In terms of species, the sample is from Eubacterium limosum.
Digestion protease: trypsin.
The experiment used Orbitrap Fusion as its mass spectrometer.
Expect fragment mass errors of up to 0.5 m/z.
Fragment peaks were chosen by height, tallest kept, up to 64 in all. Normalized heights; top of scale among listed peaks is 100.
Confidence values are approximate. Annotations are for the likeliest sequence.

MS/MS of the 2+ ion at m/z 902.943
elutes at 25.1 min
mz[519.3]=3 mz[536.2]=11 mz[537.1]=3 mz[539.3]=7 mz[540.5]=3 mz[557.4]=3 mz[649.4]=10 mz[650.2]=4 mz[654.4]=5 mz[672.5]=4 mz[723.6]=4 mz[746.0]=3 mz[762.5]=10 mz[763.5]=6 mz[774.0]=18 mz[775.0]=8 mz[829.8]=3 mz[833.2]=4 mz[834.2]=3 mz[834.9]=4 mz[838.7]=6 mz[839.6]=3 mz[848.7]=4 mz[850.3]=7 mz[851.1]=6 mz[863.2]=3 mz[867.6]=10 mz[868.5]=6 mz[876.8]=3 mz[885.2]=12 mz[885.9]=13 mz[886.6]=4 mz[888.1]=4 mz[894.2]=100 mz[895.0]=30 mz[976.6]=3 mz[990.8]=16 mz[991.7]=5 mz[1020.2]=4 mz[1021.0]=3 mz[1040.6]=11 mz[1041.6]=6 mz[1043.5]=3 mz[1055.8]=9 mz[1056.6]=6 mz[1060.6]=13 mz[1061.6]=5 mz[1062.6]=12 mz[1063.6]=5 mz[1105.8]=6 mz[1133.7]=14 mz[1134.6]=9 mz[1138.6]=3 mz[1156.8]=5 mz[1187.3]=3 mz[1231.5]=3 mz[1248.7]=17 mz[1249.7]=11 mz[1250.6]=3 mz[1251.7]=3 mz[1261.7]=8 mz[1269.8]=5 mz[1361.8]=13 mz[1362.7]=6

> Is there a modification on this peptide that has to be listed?
Yes, modified as follows: carbamidomethylation on C14.

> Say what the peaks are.
519.3 is y4-NH3, 536.2 is y4, 537.1 is y4 iso1, 539.3 is b5-H2O, 557.4 is b5, 649.4 is y5, 650.2 is y5 iso1, 654.4 is b6-H2O, 672.5 is b6, 762.5 is y6, 763.5 is y6 iso1, 774.0 is y14++, 894.2 is precursor-H2O++, 1043.5 is b10, 1062.6 is y9, 1063.6 is y9 iso1, 1133.7 is y10, 1134.6 is y10 iso1, 1138.6 is b11-H2O, 1156.8 is b11, 1248.7 is y11, 1249.7 is y11 iso1, 1269.8 is b12, 1361.8 is y12, 1362.7 is y12 iso1

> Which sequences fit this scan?
EEGKIDASNVLLNC[Carbamidomethyl]DK
Probability correct: 99%